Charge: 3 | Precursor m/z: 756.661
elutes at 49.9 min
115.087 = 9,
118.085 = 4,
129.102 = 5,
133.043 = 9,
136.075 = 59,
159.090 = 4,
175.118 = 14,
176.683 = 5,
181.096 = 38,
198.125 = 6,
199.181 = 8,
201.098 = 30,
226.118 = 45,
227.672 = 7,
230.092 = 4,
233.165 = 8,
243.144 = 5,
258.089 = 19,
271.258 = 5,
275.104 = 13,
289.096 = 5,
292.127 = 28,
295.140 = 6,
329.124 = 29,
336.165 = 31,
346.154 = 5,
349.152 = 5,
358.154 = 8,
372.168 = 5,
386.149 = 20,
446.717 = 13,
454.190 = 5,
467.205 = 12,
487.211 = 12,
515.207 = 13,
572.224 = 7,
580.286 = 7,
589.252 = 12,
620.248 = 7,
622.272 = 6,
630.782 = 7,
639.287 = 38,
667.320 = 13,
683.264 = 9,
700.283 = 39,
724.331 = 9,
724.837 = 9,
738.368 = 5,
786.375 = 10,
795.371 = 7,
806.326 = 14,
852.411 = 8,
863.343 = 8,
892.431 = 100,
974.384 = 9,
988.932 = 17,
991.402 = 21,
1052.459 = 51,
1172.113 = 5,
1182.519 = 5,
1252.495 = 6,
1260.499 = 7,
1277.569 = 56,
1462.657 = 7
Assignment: unknown

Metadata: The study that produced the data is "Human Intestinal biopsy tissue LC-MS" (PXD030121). Species sampled: Homo sapiens. Proteins were digested with trypsin. The measurements used Orbitrap Exploris 480 as the mass spectrometer and HCD for fragmentation.